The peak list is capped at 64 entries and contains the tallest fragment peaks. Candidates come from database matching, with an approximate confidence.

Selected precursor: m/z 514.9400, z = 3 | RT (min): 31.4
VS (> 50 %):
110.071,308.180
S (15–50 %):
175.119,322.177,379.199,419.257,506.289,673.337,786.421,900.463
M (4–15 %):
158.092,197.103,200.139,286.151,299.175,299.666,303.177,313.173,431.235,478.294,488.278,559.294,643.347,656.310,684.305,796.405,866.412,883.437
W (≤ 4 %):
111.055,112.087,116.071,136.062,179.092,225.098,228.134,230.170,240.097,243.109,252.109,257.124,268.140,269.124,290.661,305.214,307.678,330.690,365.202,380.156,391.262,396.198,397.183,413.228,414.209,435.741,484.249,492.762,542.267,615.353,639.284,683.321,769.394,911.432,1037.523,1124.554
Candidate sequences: {"(+304.21)-NSHNLNQQQR": "99%"}
PTMs: a TMTpro tag on the N-terminus; Molecular formula: C56[13C]7H104N22[15N]2O21; Calculated monoisotopic mass: 1541.7983 Da; Precursor error: -0.1 ppm; Share of listed intensity explained: 77%; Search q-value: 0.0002; Protein's organism: Homo sapiens; Measured neutral mass: 1541.798 Da; Order not shown by the fragments: none
Labelled peaks: imm. H at 110.071, imm. R-NH3 at 112.087, y(1)-NH3 at 158.092, y(1) at 175.119, int(SH-CO) at 197.103, int(NL-CO) at 200.139, int(SH) at 225.098, int(NL) at 228.134, int(NQ) at 243.109, int(HN) at 252.109, int(QQ) at 257.124, y(2)-NH3 at 286.151, y(2) at 303.177, whole tag at 305.214, b(3)-H2O^2+ at 313.173, b(3)^2+ at 322.177, b(4)^2+ at 379.199, a(1) at 391.262, y(3)-H2O at 413.228, y(3)-NH3 at 414.209, b(1) at 419.257, y(3) at 431.235, b(5)^2+ at 435.741, a(2) at 478.294, b(6)-NH3^2+ at 484.249, b(2)-H2O at 488.278, b(6)^2+ at 492.762, b(2) at 506.289, y(4)-NH3 at 542.267, y(4) at 559.294, a(3) at 615.353, b(3) at 643.347, y(5)-NH3 at 656.310, y(5) at 673.337, y(6)-NH3 at 769.394, y(6) at 786.421, y(7)-NH3 at 883.437, y(7) at 900.463, y(8) at 1037.523, y(9) at 1124.554

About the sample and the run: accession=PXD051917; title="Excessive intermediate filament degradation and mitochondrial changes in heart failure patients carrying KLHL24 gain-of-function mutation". Organism of origin: Homo sapiens. Proteins were subjected to digestion with trypsin. Spectra from Orbitrap Exploris 480, fragmentation method HCD.